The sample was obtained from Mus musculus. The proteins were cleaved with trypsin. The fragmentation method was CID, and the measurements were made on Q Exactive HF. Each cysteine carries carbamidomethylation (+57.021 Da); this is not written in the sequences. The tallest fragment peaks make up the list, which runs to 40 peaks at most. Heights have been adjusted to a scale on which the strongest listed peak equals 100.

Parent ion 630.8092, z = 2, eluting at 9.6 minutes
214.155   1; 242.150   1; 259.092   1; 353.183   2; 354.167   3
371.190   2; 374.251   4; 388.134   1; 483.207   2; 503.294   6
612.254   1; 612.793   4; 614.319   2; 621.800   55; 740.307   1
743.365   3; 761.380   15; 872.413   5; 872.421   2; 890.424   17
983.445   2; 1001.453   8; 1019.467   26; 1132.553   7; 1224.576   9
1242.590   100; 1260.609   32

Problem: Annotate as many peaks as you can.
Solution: y3 (374.25), y4 (503.29), y6 (761.38), y7 (890.42), y8 (1019.47), y9 (1132.55), b2 (242.15), b3 (371.19), y5-18 (614.32), y6-18 (743.37), y7-18 (872.41), y8-18 (1001.45), b3-18 (353.18), b3-17 (354.17), b4-17 (483.21), b5-17 (612.25), b6-18 (740.31), a2 (214.16), prec-18^2 (621.80), prec (1260.61), internal-EE (259.09), internal-EEE (388.13)

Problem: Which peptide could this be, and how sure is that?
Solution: QLEEEEEAKR 0.99

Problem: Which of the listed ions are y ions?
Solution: y3, y4, y6, y7, y8 and y9.

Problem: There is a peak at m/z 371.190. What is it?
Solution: m/z 371.190 is due to b3, that is, the first 3 residues (QLE), charge 1+.

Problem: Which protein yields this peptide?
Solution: Myosin-9 (Myh9, Q8VDD5), residues 1344 to 1353.